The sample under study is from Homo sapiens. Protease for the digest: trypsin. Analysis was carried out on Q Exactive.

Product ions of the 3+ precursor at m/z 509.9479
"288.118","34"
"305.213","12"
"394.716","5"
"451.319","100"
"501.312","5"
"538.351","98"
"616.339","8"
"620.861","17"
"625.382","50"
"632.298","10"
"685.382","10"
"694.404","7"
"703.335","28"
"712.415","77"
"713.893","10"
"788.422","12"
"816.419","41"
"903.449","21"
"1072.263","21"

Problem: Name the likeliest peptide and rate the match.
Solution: TGETSRALSSSK(+304.21), 0.99

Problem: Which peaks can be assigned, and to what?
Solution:
m/z 288.12: b3
m/z 305.21: whole tag
m/z 451.32: y1
m/z 538.35: y2
m/z 620.86: y9++
m/z 625.38: y3
m/z 632.30: b6
m/z 685.38: y10++
m/z 694.40: y4-H2O
m/z 703.34: b7
m/z 712.42: y4
m/z 713.89: y11++
m/z 788.42: a8
m/z 816.42: b8
m/z 903.45: b9

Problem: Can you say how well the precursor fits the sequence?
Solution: Error -0.4 ppm vs. calculated m/z 509.9481.

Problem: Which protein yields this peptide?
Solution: Activated RNA polymerase II transcriptional coactivator p15 (SUB1, P53999), residues 42 to 53.

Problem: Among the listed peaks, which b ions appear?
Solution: b3, b6, b7, b8 and b9.

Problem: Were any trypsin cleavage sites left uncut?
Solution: Missed after R6; count 1.